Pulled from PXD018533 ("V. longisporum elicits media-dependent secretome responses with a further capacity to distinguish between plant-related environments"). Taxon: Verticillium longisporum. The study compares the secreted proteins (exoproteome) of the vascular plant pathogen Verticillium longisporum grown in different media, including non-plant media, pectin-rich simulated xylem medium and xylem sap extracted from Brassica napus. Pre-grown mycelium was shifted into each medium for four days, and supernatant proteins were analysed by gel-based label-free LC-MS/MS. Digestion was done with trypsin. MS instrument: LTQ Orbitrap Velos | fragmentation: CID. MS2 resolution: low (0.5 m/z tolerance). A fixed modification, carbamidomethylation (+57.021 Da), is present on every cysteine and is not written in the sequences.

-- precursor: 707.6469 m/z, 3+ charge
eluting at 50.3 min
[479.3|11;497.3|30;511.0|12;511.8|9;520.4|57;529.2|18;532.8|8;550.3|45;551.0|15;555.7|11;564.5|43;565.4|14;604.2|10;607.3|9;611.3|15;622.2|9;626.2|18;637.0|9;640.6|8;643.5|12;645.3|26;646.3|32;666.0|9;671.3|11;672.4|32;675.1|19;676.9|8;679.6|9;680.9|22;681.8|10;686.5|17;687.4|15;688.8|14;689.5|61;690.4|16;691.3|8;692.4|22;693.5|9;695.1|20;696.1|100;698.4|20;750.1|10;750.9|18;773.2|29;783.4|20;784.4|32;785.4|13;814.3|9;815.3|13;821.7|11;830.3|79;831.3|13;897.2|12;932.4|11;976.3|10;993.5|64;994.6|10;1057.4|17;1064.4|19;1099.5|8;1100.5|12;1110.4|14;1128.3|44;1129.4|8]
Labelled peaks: 479.3: y3, 626.2: y4, 773.2: y5, 830.3: y6, 993.5: y7, 1064.4: y8, 532.8: y8++, 750.9: y12++, 815.3: y13++, 784.4: b6, 1057.4: b9, 529.2: b9++, 1128.3: b10, 564.5: b10++, 646.3: b11++, 675.1: b12++, 821.7: b14++, 604.2: b5-NH3, 520.4: b9-H2O++, 785.4: b6 isotope, 831.3: y6 isotope, 994.6: y7 isotope, 1129.4: b10 isotope
Matches:
1. QSLYEYTTAAYGFM(+15.99)NW(+31.99)K | very likely, 90%
Mods: oxidation on M14 and dioxidation on W16 | Monoisotopic mass: 2119.9197 Da | Explained intensity: 45% | Residues the ladder does not order: Q1-Y4, T7-A9, N15-K17